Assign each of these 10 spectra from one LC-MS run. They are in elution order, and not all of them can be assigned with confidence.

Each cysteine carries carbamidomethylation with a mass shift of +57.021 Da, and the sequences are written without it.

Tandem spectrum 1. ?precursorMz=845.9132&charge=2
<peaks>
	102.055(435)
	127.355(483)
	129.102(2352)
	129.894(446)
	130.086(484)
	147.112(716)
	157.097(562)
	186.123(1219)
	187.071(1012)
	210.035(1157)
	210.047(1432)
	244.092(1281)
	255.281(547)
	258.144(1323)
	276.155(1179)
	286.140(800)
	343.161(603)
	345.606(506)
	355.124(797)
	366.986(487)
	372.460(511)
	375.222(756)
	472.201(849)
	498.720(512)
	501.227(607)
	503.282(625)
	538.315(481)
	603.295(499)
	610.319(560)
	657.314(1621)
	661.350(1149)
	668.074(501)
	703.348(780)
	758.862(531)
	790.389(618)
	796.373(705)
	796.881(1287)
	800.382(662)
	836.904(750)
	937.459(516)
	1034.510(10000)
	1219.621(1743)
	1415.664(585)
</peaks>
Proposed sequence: VGEGEGKPFEGTQVEK
Estimated confidence: 0.99
Annotation: y9 = 1034.510; a2 = 129.102; y11 = 1219.621; b7 = 657.314; a3 = 258.144; y15++ M+1 = 796.881; GEG internal = 244.092; GK internal = 186.123; y2 = 276.155; y6 = 661.350; GE internal = 187.071; b5 = 472.201; b3 = 286.140; y13++ = 703.348; y3 = 375.222; prec-H2O++ = 836.904; y1 = 147.112; y15++ = 796.373; y4 = 503.282; y7 = 790.389; b4 = 343.161; b14 = 1415.664; b2 = 157.097; y11++ = 610.319; y14-H2O++ = 758.862; y8 = 937.459; y1-NH3 = 130.086; Imm-E = 102.055

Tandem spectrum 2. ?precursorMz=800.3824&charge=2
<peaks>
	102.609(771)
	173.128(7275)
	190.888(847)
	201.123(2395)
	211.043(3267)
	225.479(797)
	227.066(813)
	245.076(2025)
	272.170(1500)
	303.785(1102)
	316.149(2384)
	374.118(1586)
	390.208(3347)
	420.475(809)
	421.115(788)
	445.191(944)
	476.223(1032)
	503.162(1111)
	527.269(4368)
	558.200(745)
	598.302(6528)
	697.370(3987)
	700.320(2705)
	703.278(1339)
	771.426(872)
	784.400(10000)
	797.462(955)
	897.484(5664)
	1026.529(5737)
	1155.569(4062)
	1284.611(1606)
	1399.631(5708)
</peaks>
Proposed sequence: unidentified

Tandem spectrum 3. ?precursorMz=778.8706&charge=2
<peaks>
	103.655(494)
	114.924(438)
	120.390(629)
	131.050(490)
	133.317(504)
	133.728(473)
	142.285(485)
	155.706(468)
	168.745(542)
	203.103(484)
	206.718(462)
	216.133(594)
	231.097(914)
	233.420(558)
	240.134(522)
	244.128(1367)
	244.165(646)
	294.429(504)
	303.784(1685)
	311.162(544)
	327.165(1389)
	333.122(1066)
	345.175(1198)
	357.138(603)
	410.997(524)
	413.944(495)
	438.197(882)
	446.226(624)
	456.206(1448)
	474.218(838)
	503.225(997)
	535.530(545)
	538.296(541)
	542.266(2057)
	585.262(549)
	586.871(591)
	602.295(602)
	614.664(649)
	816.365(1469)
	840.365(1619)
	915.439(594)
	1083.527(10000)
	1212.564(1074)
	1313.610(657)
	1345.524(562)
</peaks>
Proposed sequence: SGVTEPAVN[Deamidated]AEQEPK
Estimated confidence: 0.55
Competing matches: SGVTEPAVNAEQ[Deamidated]EPK (0.30)
The fragments leave the site open.
Annotation (first sequence): y10 = 1083.527; y10++ = 542.266; y7 = 816.365; b5-H2O = 456.206; b4-H2O = 327.165; b3 = 244.128; b4 = 345.175; y11 = 1212.564; TE internal = 231.097; b5 = 474.218; y2 = 244.165; a5 = 446.226; a3 = 216.133; y8 = 915.439; TE-CO internal = 203.103

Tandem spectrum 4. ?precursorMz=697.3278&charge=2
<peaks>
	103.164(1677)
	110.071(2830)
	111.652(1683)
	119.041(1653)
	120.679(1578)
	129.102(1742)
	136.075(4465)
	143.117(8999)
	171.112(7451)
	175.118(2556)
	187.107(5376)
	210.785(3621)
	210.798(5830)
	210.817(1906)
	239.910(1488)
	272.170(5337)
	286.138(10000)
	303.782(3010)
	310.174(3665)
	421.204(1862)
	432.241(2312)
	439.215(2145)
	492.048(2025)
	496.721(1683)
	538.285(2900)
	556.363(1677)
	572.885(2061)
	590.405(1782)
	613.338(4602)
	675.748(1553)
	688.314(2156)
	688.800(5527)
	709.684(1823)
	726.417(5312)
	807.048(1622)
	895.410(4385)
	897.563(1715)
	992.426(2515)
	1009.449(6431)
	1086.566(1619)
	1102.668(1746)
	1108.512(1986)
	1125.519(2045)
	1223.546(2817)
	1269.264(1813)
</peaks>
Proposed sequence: AVDVNGN[Deamidated]GQVEYK
Estimated confidence: 0.80
Competing matches: AVDVNGNGQ[Deamidated]VEYK (0.05)
The fragments leave the site open.
Annotation (first sequence): b3 = 286.138; a2 = 143.117; b2 = 171.112; y9 = 1009.449; Imm-Y = 136.075; y8 = 895.410; y2 = 310.174; y4 = 538.285; y11 = 1223.546; y9-NH3 = 992.426; y3 = 439.215; y10 = 1108.512; y3-H2O = 421.204; y1-H2O = 129.102; y9-NH3++ = 496.721

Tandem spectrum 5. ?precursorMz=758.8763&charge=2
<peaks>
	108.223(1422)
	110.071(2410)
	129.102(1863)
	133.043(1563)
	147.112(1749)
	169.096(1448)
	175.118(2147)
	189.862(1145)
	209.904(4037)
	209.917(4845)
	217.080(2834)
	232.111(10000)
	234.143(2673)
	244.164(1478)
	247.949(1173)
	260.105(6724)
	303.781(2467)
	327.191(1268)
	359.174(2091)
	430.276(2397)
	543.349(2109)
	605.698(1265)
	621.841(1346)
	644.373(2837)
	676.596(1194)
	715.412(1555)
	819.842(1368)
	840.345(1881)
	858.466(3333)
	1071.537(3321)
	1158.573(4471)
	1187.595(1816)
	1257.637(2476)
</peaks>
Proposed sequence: CVVSNN[Deamidated]QGNPLVSK
Estimated confidence: 0.30
Competing matches: CVVSN[Deamidated]NQGNPLVSK (0.25); CVVSNNQGN[Deamidated]PLVSK (0.20); CVVSNNQ[Deamidated]GNPLVSK (0.10)
The fragments leave the site open.
Annotation (first sequence): a2 = 232.111; b2 = 260.105; y11 = 1158.573; y10 = 1071.537; y2 = 234.143; y12 = 1257.637; y5 = 543.349; b3 = 359.174; y1-H2O = 129.102; y1 = 147.112; a1 = 133.043

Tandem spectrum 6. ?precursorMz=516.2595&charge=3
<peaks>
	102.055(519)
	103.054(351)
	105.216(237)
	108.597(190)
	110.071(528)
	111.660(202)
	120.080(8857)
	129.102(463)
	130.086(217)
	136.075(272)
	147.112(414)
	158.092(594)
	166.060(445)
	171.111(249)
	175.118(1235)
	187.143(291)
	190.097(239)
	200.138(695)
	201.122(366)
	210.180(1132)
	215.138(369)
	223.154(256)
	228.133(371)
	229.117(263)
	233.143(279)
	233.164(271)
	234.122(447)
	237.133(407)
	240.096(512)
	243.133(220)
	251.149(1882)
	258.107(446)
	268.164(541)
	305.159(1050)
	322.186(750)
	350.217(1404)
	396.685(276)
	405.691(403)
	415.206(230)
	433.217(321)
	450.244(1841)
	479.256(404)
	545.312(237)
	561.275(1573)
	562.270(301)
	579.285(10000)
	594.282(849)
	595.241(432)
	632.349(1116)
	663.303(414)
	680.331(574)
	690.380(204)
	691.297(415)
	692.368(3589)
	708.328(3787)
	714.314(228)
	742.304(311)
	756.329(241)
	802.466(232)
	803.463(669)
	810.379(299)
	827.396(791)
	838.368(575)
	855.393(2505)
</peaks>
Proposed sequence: IHVEDNFIEQFR
Estimated confidence: 0.99
Annotation: y4 = 579.285; Imm-F = 120.080; b6 = 708.328; y5 = 692.368; b7 = 855.393; b2 = 251.149; y3 = 450.244; y4-H2O = 561.275; b3 = 350.217; y1 = 175.118; y2-NH3 = 305.159; b5 = 594.282; a7 = 827.396; y2 = 322.186; y1-NH3 = 158.092; b7-NH3 = 838.368; a6 = 680.331; Imm-H = 110.071; Imm-E = 102.055; EQ-H2O internal = 240.096; EQ internal = 258.107; b6-NH3 = 691.297; HV internal = 237.133; b4 = 479.256; IE-CO internal = 215.138; VE-CO internal = 201.122; y3-NH3 = 433.217; VE internal = 229.117; a2 = 223.154; IE internal = 243.133

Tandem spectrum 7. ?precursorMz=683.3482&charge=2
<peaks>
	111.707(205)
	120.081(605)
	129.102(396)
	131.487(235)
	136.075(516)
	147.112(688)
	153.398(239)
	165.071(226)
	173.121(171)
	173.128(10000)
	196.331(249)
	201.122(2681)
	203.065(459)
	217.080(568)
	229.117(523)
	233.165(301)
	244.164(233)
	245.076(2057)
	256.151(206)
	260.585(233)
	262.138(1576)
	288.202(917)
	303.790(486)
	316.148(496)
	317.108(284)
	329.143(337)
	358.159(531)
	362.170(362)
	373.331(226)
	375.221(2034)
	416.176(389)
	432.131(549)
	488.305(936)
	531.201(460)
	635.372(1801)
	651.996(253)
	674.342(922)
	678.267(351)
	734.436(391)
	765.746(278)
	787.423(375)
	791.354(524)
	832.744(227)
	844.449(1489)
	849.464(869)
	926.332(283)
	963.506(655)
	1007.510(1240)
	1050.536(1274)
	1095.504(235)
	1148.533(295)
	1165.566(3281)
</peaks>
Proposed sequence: SLDSNDVFILDK
Estimated confidence: 0.99
Annotation: a2 = 173.128; y10 = 1165.566; b2 = 201.122; y3 = 375.221; y5 = 635.372; y2 = 262.138; y9 = 1050.536; y4 = 488.305; prec-H2O++ = 674.342; y7 = 849.464; y1 = 147.112; y8 = 963.506; Imm-F = 120.081; DSND internal = 432.131; LD internal = 229.117; b3 = 316.148; DS internal = 203.065; y1-H2O = 129.102; y6 = 734.436; SNDV internal = 416.176; DVF internal = 362.170; NDV internal = 329.143; y10-NH3 = 1148.533; DSN internal = 317.108

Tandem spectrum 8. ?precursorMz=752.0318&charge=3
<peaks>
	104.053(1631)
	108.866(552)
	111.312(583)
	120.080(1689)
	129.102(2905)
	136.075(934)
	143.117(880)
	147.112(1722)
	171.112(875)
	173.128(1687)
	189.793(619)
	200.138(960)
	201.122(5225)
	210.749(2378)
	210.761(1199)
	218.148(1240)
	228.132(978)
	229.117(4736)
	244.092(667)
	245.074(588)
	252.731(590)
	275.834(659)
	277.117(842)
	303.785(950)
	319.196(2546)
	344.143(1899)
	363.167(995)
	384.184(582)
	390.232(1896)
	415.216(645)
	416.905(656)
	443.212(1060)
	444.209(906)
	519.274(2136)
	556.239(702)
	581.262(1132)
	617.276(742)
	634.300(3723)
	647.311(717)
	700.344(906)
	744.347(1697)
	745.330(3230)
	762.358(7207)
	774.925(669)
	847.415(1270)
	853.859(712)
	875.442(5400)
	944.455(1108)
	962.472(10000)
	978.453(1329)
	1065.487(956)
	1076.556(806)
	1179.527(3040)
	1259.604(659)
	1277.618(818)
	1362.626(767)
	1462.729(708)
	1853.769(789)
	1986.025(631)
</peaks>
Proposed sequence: unassigned

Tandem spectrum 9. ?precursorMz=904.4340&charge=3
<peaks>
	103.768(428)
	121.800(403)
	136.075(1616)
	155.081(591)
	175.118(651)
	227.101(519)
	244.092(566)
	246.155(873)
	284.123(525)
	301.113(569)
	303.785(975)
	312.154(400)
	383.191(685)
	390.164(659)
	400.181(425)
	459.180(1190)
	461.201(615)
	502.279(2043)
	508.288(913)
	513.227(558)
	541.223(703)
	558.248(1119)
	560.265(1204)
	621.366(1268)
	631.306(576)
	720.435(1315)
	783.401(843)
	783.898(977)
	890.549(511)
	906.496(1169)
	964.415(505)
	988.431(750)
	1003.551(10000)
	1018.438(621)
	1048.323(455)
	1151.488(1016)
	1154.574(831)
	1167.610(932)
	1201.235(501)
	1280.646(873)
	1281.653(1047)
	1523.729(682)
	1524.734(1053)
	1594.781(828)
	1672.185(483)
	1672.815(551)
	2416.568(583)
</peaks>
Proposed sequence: ASN[Deamidated]GQVPEYAVAGGENYPGEVLYVAR
Estimated confidence: 0.90
Annotation: y9 = 1003.551; y9++ = 502.279; Imm-Y = 136.075; y6 = 720.435; y5 = 621.366; PEYAV internal = 560.265; b5 = 459.180; y8 = 906.496; b6 = 558.248; y14 M+1 = 1524.734; y11 M+1 = 1281.653; y4 = 508.288; y2 = 246.155; y11 = 1280.646; y15 = 1594.781; b6-NH3 = 541.223; PGEV internal = 383.191; y14 = 1523.729; PEY internal = 390.164; y1 = 175.118; b10 = 1018.438; PEYA internal = 461.201; PG internal = 155.081; PEYAVA internal = 631.306; N[Deamidated]GQ internal = 301.113; EN internal = 244.092; PGE internal = 284.123; PE internal = 227.101; N[Deamidated]GQV internal = 400.181

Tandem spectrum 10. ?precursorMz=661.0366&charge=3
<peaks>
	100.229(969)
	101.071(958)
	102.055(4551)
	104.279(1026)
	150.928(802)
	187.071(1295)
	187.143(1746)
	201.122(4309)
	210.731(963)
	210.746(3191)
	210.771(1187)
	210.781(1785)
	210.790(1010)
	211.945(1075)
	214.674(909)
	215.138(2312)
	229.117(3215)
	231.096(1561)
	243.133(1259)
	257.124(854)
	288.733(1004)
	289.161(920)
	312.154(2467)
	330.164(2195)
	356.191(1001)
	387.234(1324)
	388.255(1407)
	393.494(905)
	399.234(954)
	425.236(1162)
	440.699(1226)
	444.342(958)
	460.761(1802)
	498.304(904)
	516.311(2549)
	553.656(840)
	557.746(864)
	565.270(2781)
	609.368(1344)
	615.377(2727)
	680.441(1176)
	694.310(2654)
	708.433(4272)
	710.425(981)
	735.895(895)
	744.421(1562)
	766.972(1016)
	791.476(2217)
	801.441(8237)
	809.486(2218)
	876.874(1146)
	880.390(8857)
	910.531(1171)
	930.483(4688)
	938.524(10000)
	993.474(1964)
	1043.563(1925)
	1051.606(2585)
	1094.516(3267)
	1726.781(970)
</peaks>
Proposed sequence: D[Methyl]LRPLVTELEGEVQQLK
Estimated confidence: 0.60
Competing matches: DLR[Methyl]PLVTELEGEVQQLK (0.25)
The fragments leave the site open.
Annotation (first sequence): b8 = 938.524; y7 = 801.441; y8 = 930.483; a1 = 102.055; VT internal = 201.122; b6 = 708.433; EV internal = 229.117; y5 = 615.377; b9 = 1051.606; y4 = 516.311; VTE-H2O internal = 312.154; a2 = 215.138; b7 = 809.486; b7-H2O = 791.476; VTE internal = 330.164; y9 = 1043.563; b8-H2O++ = 460.761; y6 = 744.421; TE internal = 231.096; y3 = 388.255; b5 = 609.368; EG internal = 187.071; b2 = 243.133; a6 = 680.441; a8 = 910.531; VQQ internal = 356.191; Imm-Q = 101.071; b3 = 399.234; y4-H2O = 498.304; QQ internal = 257.124

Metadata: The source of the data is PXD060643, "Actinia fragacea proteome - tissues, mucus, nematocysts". Origin (species): Actinia fragacea. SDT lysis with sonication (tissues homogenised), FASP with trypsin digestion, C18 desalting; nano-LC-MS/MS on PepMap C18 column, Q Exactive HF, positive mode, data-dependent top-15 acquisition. The enzyme used for digestion was trypsin. The fragmentation method was HCD, and the measurements were made on Q Exactive HF.